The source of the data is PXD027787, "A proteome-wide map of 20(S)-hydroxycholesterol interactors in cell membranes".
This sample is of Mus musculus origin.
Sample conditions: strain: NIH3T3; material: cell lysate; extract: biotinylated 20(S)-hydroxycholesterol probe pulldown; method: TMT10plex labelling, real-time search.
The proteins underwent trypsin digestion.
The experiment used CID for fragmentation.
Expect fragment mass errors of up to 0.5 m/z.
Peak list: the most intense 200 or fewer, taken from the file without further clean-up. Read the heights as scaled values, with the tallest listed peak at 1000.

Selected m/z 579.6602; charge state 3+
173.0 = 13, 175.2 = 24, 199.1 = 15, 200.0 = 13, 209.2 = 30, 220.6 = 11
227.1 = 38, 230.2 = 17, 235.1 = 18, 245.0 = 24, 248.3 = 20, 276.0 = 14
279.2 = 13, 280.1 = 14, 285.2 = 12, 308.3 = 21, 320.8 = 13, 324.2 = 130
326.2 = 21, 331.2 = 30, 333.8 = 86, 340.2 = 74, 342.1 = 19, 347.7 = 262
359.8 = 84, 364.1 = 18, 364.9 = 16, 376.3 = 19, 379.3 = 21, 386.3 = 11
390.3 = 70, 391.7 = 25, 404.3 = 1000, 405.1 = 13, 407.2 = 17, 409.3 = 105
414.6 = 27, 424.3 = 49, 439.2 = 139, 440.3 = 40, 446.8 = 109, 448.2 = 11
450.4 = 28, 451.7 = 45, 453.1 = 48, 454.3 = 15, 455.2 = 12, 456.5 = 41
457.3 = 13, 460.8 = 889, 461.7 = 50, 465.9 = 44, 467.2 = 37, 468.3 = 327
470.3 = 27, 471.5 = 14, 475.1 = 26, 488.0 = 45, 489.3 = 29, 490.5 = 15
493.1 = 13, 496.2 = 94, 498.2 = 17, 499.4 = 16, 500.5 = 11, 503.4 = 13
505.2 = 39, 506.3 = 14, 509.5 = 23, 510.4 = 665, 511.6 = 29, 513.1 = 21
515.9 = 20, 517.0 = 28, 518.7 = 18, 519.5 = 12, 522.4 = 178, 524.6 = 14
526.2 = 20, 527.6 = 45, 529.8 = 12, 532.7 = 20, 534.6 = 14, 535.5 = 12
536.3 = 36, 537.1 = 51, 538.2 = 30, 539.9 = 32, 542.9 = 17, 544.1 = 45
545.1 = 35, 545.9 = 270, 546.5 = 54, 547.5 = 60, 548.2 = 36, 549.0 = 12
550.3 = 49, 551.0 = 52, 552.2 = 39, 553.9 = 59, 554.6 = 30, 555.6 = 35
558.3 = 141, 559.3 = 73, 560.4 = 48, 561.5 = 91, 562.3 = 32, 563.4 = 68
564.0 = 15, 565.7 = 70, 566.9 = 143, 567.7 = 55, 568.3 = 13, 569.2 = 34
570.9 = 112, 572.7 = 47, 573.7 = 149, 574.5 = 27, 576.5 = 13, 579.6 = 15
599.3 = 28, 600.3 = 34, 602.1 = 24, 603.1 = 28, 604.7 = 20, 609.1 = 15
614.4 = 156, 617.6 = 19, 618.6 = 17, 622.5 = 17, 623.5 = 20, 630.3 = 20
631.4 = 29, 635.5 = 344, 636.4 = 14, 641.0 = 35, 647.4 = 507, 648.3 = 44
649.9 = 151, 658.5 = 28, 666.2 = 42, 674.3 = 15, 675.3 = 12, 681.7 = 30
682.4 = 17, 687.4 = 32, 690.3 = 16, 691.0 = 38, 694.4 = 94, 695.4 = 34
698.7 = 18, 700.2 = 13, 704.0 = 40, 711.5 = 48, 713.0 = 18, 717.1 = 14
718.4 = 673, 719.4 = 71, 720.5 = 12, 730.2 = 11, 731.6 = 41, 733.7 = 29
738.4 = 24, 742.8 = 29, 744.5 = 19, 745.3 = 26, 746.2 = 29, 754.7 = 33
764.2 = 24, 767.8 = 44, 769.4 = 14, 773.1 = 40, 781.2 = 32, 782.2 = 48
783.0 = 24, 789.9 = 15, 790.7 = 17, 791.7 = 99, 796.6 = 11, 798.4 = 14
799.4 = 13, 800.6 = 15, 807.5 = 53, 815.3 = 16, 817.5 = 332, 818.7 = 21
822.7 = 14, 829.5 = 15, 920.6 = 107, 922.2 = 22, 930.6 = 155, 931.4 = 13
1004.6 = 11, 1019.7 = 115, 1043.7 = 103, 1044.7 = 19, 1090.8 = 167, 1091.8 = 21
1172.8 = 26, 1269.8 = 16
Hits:
- [TMT6plex]-THPELLVAHAYTR (0.99)
Share of listed intensity explained: 60%
Bonds covered: 10 of 12
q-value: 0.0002
Measured neutral mass: 1735.959 Da
Stretches of unproven order: P3-E4, Y11-T12
Fragment annotation: 175.2 (y1 +R) | 439.2 (y3 +YT) | 647.4 (y5 +HA) | 324.2 (y5++) | 718.4 (y6 +A) | 359.8 (y6++) | 817.5 (y7 +V) | 409.3 (y7++) | 930.6 (y8 +L) | 465.9 (y8++) | 1043.7 (y9 +L) | 522.4 (y9++) | 635.5 (y11++ +PE) | 704.0 (y12++ +H) | 331.2 (b1 +[TMT6plex]-T) | 468.3 (b2 +H) | 694.4 (b4 +PE) | 347.7 (b4++) | 807.5 (b5 +L) | 404.3 (b5++) | 920.6 (b6 +L) | 460.8 (b6++) | 1019.7 (b7 +V) | 1090.8 (b8 +A) | 545.9 (b8++) | 614.4 (b9++ +H) | 649.9 (b10++ +A) | 450.4 (b2-H2O) | 510.4 (y4 or b7++) | 573.7 (parent-H2O+++) | 648.3 (y5 isotope) | 695.4 (b4 isotope) | 719.4 (y6 isotope) | 1044.7 (y9 isotope) | 1091.8 (b8 isotope)